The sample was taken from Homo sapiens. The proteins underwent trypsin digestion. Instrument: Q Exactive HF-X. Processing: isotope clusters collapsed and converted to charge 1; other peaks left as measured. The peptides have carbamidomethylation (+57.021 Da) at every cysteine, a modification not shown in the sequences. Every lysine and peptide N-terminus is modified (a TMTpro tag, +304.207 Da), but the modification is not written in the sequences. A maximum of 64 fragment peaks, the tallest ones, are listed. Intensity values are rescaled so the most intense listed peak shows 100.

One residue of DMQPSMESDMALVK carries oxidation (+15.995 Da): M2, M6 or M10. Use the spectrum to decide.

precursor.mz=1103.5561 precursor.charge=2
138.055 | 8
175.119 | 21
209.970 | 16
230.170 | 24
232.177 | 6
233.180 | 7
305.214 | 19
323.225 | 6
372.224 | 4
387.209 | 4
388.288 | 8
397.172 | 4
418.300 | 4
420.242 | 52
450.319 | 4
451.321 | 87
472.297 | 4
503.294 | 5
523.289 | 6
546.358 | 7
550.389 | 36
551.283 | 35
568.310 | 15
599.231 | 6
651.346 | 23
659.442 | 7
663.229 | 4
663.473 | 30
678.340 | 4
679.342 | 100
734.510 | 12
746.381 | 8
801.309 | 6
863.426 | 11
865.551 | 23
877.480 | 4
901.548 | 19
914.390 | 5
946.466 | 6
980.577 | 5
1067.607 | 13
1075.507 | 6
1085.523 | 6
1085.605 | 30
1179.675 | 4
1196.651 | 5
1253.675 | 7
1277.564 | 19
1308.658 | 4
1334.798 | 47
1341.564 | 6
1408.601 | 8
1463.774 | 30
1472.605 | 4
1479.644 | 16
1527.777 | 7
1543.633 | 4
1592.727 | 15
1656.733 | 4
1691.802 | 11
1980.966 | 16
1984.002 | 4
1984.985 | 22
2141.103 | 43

The modified residue is M6: DMQPSM[+15.9949]ESDMALVK. The assignment to M6 agrees with b2 at 551.283, b3 at 679.342 and b5 at 863.426, while the assignment to M2 does not. The observation of y5 at 865.551, y7 at 1067.607 and b9 at 1341.564 is consistent with M6 and inconsistent with M10.

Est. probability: 0.99
Matched peaks:
y1: 451.321
y2: 550.389
y3: 663.473
y4: 734.510
y5: 865.551
y6: 980.577
y7: 1067.607
y8: 1196.651
y11: 1527.777
b1: 420.242
b2: 551.283
b3: 679.342
b5: 863.426
b9: 1341.564
b10: 1472.605
b11: 1543.633
b12: 1656.733
y11-CH4SO: 1463.774
b6-CH4SO: 946.466
b7-CH4SO: 1075.507
b9-CH4SO: 1277.564
b10-CH4SO: 1408.601
b11-CH4SO: 1479.644
b12-CH4SO: 1592.727
b13-CH4SO: 1691.802
a2: 523.289
a3: 651.346
int. PSM[+15.9949]ESD: 663.229
whole tag: 305.214